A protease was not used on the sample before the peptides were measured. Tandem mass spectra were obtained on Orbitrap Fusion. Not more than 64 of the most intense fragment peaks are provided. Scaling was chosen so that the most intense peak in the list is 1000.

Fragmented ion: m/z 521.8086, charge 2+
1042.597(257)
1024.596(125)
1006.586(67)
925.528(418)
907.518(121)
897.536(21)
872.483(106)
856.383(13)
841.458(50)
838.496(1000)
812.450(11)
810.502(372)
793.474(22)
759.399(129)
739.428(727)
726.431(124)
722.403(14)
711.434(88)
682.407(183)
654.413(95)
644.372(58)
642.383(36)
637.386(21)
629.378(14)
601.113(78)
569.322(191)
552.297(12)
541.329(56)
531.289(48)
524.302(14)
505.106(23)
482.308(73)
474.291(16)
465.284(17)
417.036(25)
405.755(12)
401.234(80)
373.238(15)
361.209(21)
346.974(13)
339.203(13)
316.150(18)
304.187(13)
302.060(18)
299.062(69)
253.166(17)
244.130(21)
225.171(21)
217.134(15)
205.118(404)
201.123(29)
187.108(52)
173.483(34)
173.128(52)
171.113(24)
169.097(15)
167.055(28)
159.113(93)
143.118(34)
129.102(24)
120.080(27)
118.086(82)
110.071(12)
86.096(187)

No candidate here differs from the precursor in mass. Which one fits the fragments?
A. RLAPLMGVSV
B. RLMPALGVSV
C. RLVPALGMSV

B; RLMPALGVSV.

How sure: 99%
Fragment matches: 86.096 immonium L/I, 118.086 y1, 143.118 int. LG-CO, 169.097 int. PA, 171.113 int. LG, 187.108 y2-H2O, 205.118 y2, 244.130 int. GVS, 253.166 b2-NH3, 304.187 y3, 339.203 int. PALG, 361.209 y4, 373.238 a3, 401.234 b3, 474.291 y5, 541.329 a5, 552.297 b5-NH3, 569.322 b5, 642.383 y7, 654.413 a6, 682.407 b6, 711.434 a7, 722.403 b7-NH3, 739.428 b7, 810.502 a8, 838.496 b8, 897.536 a9, 907.518 b9-H2O, 925.528 b9
Likely interfering peptide: SLDPFPPRI/2 at m/z 521.29, with 201.123 b2, 316.150 b3, 482.308 y4, 629.378 y5, 726.431 y6, 841.458 y7